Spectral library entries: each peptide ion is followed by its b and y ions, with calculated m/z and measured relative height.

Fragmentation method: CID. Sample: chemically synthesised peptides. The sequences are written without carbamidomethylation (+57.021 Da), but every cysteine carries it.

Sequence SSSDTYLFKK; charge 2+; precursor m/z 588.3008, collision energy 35
175.071		6.7 [b2]
275.208		13.3 [y2]
377.130		13.3 [b4]
400.239		13.3 [y6++]
422.276		30.0 [y3]
457.753		11.7 [y7++]
478.178		10.0 [b5]
501.269		100.0 [y8++]
515.248		6.7 [b9++]
535.360		46.7 [y4]
544.785		48.3 [y9++]
641.241		6.7 [b6]
698.424		40.0 [y5]
754.325		10.0 [b7]
799.471		73.3 [y6]
901.394		10.0 [b8]
914.498		41.7 [y7]
1001.530		51.7 [y8]
1029.489		11.7 [b9]
1088.562		1.7 [y9]

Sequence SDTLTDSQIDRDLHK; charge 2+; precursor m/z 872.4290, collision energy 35
284.172		12.9 [y2]
304.114		8.6 [b3]
397.256		20.0 [y3]
417.198		5.7 [b4]
512.283		11.4 [y4]
518.246		5.7 [b5]
556.296		20.0 [y9++]
613.810		7.1 [y10++]
616.791		11.4 [b11++]
633.273		10.0 [b6]
664.334		10.0 [y11++]
668.384		55.7 [y5]
674.305		8.6 [b12++]
730.847		4.3 [b13++]
771.400		100.0 [y13++]
783.411		21.4 [y6]
799.376		95.7 [b14++]
828.913		25.7 [y14++]
848.363		11.4 [b8]
896.495		12.9 [y7]
961.447		2.9 [b9]
1024.553		5.7 [y8]
1076.474		14.3 [b10]
1111.585		54.3 [y9]
1226.612		12.9 [y10]
1232.575		14.3 [b11]
1327.660		15.7 [y11]
1347.602		67.1 [b12]
1460.686		72.9 [b13]
1541.792		2.9 [y13]
1597.745		10.0 [b14]

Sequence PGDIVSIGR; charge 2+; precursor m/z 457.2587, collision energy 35
155.081		5.0 [b2]
175.119		2.0 [y1]
232.140		9.0 [y2]
270.108		53.0 [b3]
322.708		1.0 [y6++]
345.224		11.0 [y3]
383.193		43.0 [b4]
432.257		80.0 [y4]
482.261		22.0 [b5]
531.325		100.0 [y5]
569.293		3.0 [b6]
644.409		21.0 [y6]
682.377		1.0 [b7]
759.436		22.0 [y7]
816.457		24.0 [y8]

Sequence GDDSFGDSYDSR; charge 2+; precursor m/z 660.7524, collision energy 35
262.151		13.0 [y2]
288.083		3.0 [b3]
371.654		1.0 [y6++]
375.115		9.0 [b4]
377.178		10.0 [y3]
473.699		5.0 [y8++]
517.215		4.0 [y9++]
522.183		23.0 [b5]
540.241		13.0 [y4]
574.728		9.0 [y10++]
579.205		8.0 [b6]
627.273		26.0 [y5]
632.242		3.0 [y11++]
694.231		8.0 [b7]
742.300		19.0 [y6]
781.263		9.0 [b8]
799.322		100.0 [y7]
944.327		5.0 [b9]
946.390		31.0 [y8]
1033.422		8.0 [y9]
1059.354		12.0 [b10]
1146.386		1.0 [b11]
1148.449		2.0 [y10]

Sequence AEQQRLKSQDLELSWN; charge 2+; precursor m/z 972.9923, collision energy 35
319.140		6.0 [y2]
329.146		1.0 [b3]
406.172		3.0 [y3]
457.204		2.0 [b4]
471.262		4.0 [b8++]
519.256		10.0 [y4]
535.291		2.0 [b9++]
592.805		7.0 [b10++]
610.301		2.0 [y10++]
613.305		30.0 [b5]
648.299		6.0 [y5]
649.347		7.0 [b11++]
713.868		27.0 [b12++]
726.389		53.0 [b6]
744.894		7.0 [y12++]
761.383		31.0 [y6]
770.410		63.0 [b13++]
808.923		4.0 [y13++]
813.926		31.0 [b14++]
854.484		100.0 [b7]
872.952		21.0 [y14++]
876.410		10.0 [y7]
906.966		85.0 [b15++]
937.474		10.0 [y15++]
941.516		24.0 [b8]
1004.468		2.0 [y8]
1069.575		30.0 [b9]
1091.500		11.0 [y9]
1184.602		78.0 [b10]
1219.595		6.0 [y10]
1297.686		35.0 [b11]
1332.679		3.0 [y11]
1426.729		46.0 [b12]
1488.781		1.0 [y12]
1539.812		15.0 [b13]
1626.845		3.0 [b14]

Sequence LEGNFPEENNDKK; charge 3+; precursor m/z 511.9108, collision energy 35
243.134		7.0 [b2]
275.208		2.0 [y2]
487.233		4.0 [y8++]
561.267		4.0 [b5]
618.321		2.0 [y5]
646.299		100.0 [y11++]
710.821		11.0 [y12++]

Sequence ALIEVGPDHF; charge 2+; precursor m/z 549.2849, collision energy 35
185.128		10.0 [b2]
298.213		13.0 [b3]
303.145		2.0 [y2]
427.255		28.0 [b4]
457.224		38.0 [y8++]
466.745		5.0 [b9++]
513.766		1.0 [y9++]
515.225		45.0 [y4]
526.324		65.0 [b5]
572.246		100.0 [y5]
583.345		27.0 [b6]
671.315		36.0 [y6]
800.357		37.0 [y7]
913.441		29.0 [y8]
932.484		1.0 [b9]

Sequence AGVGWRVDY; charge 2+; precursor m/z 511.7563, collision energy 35
182.081		17.0 [y1]
228.134		15.0 [b3]
285.156		10.0 [b4]
297.108		20.0 [y2]
369.682		2.0 [y5++]
396.177		5.0 [y3]
398.193		3.0 [y6++]
421.219		27.0 [b8++]
447.727		70.0 [y7++]
471.235		13.0 [b5]
476.238		11.0 [y8++]
552.278		30.0 [y4]
627.336		16.0 [b6]
726.405		30.0 [b7]
738.357		33.0 [y5]
795.378		100.0 [y6]
841.432		33.0 [b8]
894.447		5.0 [y7]
951.468		3.0 [y8]

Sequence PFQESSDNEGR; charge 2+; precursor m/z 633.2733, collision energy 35
232.140		19.0 [y2]
245.128		32.0 [b2]
361.183		5.0 [y3]
373.187		46.0 [b3]
382.662		2.0 [y7++]
475.226		40.0 [y4]
502.230		81.0 [b4]
511.213		14.0 [y9++]
584.747		18.0 [y10++]
589.262		20.0 [b5]
590.253		26.0 [y5]
676.294		2.0 [b6]
677.285		46.0 [y6]
764.317		93.0 [y7]
791.321		33.0 [b7]
893.360		100.0 [y8]
905.364		2.0 [b8]
1021.418		94.0 [y9]
1034.406		10.0 [b9]
1168.487		15.0 [y10]